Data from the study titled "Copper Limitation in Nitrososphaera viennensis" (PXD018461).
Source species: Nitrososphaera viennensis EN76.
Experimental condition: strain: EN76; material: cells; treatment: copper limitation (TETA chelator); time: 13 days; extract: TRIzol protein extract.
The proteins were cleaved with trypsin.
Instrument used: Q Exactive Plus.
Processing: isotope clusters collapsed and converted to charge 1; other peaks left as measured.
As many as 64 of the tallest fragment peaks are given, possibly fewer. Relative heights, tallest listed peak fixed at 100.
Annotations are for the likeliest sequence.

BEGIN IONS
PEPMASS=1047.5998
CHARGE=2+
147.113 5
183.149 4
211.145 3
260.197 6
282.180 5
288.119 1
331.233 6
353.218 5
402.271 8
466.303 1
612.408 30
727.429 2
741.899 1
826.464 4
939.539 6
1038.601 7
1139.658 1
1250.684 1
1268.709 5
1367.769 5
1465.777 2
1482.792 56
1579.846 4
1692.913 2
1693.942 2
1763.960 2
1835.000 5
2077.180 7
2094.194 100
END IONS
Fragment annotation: prec 2094.194, b15 1482.792, y6 612.408, y4 402.271, b11 1038.601, y3 331.233, b10 939.539, y2 260.197, b14 1367.769, int. PIA 282.180, b19 1835.000, int. PIAA 353.218, b13 1268.709, y1 147.113, int. PI-CO 183.149, b9 826.464, b16 1579.846, int. PI 211.145, b17 1692.913, b18 1763.960, y7 727.429, b15-NH3 1465.777, b13-H2O 1250.684, int. PIAAL 466.303, b12 1139.658, b15++ 741.899
First choice: RASGLGANVIVTEVDPIAALK, probability 0.99
Modified residues: none; Calculated mass: 2093.1845 Da; Error: +0.3 ppm; Share of listed intensity explained: 97%; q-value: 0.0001